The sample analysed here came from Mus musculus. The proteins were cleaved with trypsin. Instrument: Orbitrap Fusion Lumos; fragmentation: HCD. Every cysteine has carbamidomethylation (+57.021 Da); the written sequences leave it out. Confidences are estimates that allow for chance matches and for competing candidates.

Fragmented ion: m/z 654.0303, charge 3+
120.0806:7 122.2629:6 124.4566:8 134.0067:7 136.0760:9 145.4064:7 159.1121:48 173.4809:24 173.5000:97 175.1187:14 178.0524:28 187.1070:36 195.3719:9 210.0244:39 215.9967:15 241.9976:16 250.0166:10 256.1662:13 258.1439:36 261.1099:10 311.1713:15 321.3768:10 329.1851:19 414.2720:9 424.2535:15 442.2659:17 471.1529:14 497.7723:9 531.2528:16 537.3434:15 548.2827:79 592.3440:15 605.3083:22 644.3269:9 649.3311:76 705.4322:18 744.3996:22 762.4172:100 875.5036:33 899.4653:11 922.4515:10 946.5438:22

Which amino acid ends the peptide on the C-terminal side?
R, arginine.

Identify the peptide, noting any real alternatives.
SVAALLAGTTEAILTPFER - 99%

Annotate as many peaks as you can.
{"175.12": "y1 +R", "548.28": "y4 +PFE", "649.33": "y5 +T", "762.42": "y6 +L", "875.50": "y7 +I", "946.54": "y8 +A", "187.11": "b2 +SV", "258.14": "b3 +A", "329.19": "b4 +A", "442.27": "b5 +L", "531.25": "y4-NH3", "744.40": "y6-H2O", "311.17": "b4-H2O", "424.25": "b5-H2O", "537.34": "b6-H2O", "159.11": "a2", "414.27": "a5", "256.17": "internal AAL", "120.08": "immonium F"}